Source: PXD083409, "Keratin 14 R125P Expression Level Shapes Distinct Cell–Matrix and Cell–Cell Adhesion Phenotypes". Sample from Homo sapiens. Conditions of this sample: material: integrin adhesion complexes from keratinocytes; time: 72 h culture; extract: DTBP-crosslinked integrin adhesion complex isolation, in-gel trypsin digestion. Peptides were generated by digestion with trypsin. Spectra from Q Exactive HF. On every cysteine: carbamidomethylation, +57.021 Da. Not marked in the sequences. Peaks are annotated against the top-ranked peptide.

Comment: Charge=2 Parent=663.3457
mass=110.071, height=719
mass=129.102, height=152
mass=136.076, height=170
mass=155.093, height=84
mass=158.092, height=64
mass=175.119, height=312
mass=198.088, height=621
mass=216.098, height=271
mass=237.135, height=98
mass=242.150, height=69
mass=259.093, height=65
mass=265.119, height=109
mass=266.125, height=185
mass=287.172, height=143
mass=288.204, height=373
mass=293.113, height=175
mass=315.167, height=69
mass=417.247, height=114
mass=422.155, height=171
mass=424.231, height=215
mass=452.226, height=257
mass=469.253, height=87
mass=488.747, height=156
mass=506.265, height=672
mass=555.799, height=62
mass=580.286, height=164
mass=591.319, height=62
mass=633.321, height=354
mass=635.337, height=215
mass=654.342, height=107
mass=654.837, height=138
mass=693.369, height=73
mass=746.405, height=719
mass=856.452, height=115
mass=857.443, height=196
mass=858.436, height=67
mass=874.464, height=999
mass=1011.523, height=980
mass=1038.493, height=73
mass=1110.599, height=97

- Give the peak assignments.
  110.071: imm H, 158.092: y(1)-NH3, 175.119: y(1), 198.088: b(3)-H2O, 216.098: b(3), 237.135: VH internal, 242.150: QL internal, 259.093: EE internal, 266.125: HQ internal, 287.172: a(4), 288.204: y(2), 315.167: b(4), 417.247: y(3), 424.231: a(5), 452.226: b(5), 506.265: y(8)^2, 555.799: y(9)^2, 580.286: b(6), 591.319: y(10)^2, 633.321: y(5), 654.342: parent-H2O^2, 654.837: parent-NH3^2, 693.369: b(7), 746.405: y(6), 856.452: y(7)-H2O, 857.443: y(7)-NH3, 874.464: y(7), 1011.523: y(8), 1038.493: b(10), 1110.599: y(9)

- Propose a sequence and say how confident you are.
  1. GSAVHQLSEELR, probability 0.99